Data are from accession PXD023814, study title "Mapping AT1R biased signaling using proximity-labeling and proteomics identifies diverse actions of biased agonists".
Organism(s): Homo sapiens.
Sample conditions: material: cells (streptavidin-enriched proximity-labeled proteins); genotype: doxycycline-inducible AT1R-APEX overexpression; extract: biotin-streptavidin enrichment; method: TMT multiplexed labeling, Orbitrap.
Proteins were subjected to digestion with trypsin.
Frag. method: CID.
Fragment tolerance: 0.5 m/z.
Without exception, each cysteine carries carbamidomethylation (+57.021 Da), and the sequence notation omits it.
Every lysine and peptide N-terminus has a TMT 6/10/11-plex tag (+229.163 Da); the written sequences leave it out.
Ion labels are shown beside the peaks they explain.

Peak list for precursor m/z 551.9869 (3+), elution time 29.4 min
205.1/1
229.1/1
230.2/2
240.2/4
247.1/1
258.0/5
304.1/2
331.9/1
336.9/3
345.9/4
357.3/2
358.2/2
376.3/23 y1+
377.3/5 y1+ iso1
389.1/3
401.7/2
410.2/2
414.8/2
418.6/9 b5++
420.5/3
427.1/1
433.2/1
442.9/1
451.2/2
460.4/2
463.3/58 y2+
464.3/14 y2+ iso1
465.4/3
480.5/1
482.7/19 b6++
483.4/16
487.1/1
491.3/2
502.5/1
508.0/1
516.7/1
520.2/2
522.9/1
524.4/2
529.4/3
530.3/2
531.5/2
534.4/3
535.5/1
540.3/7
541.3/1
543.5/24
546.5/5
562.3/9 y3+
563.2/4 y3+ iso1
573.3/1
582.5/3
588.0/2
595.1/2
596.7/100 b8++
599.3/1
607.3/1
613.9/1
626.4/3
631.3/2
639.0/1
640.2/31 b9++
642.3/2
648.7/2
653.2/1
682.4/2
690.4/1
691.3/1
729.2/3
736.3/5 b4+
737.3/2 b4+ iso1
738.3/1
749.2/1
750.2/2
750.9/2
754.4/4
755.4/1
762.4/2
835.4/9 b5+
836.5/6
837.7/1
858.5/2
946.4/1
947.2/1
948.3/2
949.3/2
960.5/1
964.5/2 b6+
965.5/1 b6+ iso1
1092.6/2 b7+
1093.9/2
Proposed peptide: TYIEVEQVSK
Estimated confidence: firm, 99%
Molecular formula: C69[13C]8H126N14[15N]2O23 | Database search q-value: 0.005 | Protein match: Secernin-2 (SCRN2, Q96FV2) | Residues: 60-69 | Taxon: Homo sapiens | Order not shown by the fragments: T1-E4